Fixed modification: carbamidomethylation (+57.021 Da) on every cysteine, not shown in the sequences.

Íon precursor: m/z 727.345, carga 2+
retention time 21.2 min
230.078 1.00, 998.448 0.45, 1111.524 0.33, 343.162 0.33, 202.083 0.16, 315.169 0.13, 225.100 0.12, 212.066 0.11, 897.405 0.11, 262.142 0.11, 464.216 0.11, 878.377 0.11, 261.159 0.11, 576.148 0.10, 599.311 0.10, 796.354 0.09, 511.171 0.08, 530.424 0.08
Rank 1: DNIITTQDDQYK [probable, 90%]
Calculated monoisotopic mass: 1452.6733 Da | Explained intensity: 75% | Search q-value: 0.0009
Ions assigned:
ion	m/z
b2	230.08
y8	998.45
y9	1111.52
b3	343.16
a2	202.08
a3	315.17
b2-H2O	212.07
y7	897.41
y6	796.35

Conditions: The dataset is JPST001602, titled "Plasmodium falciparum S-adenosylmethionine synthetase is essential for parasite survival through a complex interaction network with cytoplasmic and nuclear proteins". Sample conditions: organism: Plasmodium falciparum; strain: NF54; extract: streptavidin pull-down of biotinylated proteins; method: nanoLC-MS/MS Orbitrap Exploris 480 DDA positive mode. Digestion protease: trypsin. Ions fragmented via HCD.